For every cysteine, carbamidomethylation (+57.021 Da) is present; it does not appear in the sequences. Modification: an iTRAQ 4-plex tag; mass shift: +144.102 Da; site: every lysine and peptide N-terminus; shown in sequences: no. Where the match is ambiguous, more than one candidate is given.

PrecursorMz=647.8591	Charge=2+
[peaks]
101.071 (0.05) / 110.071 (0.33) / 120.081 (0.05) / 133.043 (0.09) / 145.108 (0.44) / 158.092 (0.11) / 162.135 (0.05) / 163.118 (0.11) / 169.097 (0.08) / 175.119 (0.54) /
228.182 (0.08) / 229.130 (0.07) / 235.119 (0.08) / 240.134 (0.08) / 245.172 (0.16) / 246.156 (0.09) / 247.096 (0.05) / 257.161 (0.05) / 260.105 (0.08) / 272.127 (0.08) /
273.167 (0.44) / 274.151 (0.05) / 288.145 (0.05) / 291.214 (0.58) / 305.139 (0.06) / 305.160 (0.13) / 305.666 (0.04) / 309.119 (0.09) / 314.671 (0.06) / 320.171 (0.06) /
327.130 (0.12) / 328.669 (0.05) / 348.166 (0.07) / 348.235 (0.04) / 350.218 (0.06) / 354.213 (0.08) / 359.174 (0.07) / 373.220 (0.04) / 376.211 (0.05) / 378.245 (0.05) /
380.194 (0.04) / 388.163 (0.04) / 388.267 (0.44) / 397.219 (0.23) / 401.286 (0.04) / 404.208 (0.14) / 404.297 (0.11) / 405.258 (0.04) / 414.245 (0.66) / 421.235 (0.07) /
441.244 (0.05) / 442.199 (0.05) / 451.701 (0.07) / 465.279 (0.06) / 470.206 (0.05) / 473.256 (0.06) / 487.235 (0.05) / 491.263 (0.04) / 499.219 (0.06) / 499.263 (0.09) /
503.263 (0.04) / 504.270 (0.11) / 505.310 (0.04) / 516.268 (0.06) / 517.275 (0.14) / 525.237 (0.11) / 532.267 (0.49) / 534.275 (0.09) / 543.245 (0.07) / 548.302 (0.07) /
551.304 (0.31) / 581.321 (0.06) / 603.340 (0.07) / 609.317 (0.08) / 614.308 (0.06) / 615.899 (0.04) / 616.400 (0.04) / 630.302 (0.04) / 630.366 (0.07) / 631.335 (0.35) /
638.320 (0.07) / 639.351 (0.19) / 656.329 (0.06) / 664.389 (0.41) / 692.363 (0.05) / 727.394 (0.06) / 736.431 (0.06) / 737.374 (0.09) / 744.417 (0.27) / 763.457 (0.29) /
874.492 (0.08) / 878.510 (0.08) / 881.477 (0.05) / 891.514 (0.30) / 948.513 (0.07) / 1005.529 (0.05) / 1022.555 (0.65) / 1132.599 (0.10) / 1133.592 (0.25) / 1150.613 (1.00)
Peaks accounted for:
m/z 175.119: y1
m/z 246.156: y2
m/z 414.245: y4
m/z 551.304: y5
m/z 664.389: y6
m/z 763.457: y7
m/z 891.514: y8
m/z 1022.555: y9
m/z 273.167: b1
m/z 404.208: b2
m/z 532.267: b3
m/z 631.335: b4
m/z 744.417: b5
m/z 881.477: b6
m/z 441.244: b6^2+
m/z 158.092: y1-NH3
m/z 229.130: y2-NH3
m/z 397.219: y4-NH3
m/z 534.275: y5-NH3
m/z 874.492: y8-NH3
m/z 1005.529: y9-NH3
m/z 503.263: y9-NH3^2+
m/z 614.308: b4-NH3
m/z 727.394: b5-NH3
m/z 245.172: a1
m/z 376.211: a2
m/z 504.270: a3
m/z 603.340: a4
m/z 639.351: precursor-NH3^2+
m/z 169.097: internal-PA
m/z 235.119: internal-HP
m/z 240.134: internal-PAA
m/z 260.105: internal-MQ
m/z 350.218: internal-VLH
m/z 359.174: internal-MQV
m/z 101.071: imm(Q)
m/z 110.071: imm(H)
m/z 145.108: intact tag
What it could be:
1. QMQVLHPAAR (0.99)
Error: -4.7 ppm | Intensity explained: 56% | Cleavages seen: 8 of 9 | From protein: T-complex protein 1 subunit delta (Cct4, P80315) | Position in protein: 80-89 | Species: Mus musculus | Observed mass: 1293.704 Da | Residues the ladder does not order: P7-A8

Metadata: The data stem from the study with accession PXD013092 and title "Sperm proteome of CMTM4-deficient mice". This sample is of Mus musculus origin. Experimental condition: material: sperm; itraq mix: Cmtm4 knockout and wild type. Digestion was done with trypsin. Note that the instrument was Q Exactive.